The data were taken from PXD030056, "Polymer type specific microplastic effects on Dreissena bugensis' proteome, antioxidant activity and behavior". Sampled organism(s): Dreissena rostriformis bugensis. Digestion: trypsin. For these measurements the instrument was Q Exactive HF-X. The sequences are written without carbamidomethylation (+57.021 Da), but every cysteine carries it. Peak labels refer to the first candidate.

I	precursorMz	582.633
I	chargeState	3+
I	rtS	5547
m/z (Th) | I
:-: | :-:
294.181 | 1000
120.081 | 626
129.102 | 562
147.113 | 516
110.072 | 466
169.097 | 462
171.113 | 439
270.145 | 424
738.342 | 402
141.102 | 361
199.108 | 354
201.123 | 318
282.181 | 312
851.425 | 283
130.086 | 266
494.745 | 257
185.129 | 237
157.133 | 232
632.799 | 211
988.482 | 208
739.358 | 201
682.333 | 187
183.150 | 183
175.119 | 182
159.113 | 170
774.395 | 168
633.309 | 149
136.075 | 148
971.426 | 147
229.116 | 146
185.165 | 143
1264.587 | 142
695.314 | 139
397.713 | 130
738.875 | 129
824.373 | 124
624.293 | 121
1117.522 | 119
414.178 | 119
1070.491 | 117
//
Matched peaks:
294.181	y2+
120.081	imm F
129.102	y1-H2O+
147.113	y1+
110.072	imm H
169.097	internal-PA
171.113	a2+
270.145	b3+
738.342	y6+
141.102	internal-PA-CO
199.108	b2+
282.181	internal-PAL
851.425	y7+
130.086	y1-NH3+
494.745	y8++
185.129	internal-AL
157.133	internal-AL-CO
632.799	y10++
988.482	y8+
682.333	y11++
774.395	y13++
1264.587	y10+
738.875	y12++
624.293	y5+
1117.522	y9+
414.178	internal-FEH
Leading candidate: TPALVFEHINNTDFK
Match confidence: near certain
Modifications: none
Formula: C80H120N20O24
Calculated monoisotopic mass: 1744.8784 Da
Intensity explained: 79%
Backbone bonds with an ion: 11 of 14
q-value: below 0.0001